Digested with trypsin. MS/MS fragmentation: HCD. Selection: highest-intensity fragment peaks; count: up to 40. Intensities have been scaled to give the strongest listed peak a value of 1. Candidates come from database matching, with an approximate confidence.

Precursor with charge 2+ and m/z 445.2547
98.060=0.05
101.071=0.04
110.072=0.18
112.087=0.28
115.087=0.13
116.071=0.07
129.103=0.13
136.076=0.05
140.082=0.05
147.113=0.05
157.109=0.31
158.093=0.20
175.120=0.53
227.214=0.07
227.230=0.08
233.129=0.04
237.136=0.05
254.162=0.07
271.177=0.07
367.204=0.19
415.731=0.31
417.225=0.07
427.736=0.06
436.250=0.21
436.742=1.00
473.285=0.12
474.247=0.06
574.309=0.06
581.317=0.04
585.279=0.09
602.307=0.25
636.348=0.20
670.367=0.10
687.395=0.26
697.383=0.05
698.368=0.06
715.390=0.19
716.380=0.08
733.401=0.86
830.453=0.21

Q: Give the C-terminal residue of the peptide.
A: Arginine (R).

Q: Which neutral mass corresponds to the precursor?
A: 888.495 Da. Working: subtract the proton mass 1.00728 from the m/z, then multiply by 2.

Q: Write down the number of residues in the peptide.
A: It contains 7 residues.

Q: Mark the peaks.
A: 175.120 = y1 +R | 473.285 = y4 +GQL | 636.348 = y5 +Y | 733.401 = y6 +P | 367.204 = y6++ | 254.162 = b2 +RP | 417.225 = b3 +Y | 474.247 = b4 +G | 602.307 = b5 +Q | 715.390 = b6 +L | 157.109 = y1-H2O | 158.093 = y1-NH3 | 271.177 = y2-NH3 | 716.380 = y6-NH3 | 237.136 = b2-NH3 | 585.279 = b5-NH3 | 697.383 = b6-H2O | 698.368 = b6-NH3 | 574.309 = a5 | 687.395 = a6 | 436.250 = precursor-H2O++ | 436.742 = precursor-NH3++ | 101.071 = immonium Q | 112.087 = immonium R-NH3 | 136.076 = immonium Y

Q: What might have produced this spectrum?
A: RPYGQLR [0.99]

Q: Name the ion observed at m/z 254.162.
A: The identity of the m/z 254.162 peak is b2: the first 2 residues (RP), charge 1+.

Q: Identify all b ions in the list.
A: b2, b3, b4, b5 and b6.

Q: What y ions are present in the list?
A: y1, y4, y5 and y6.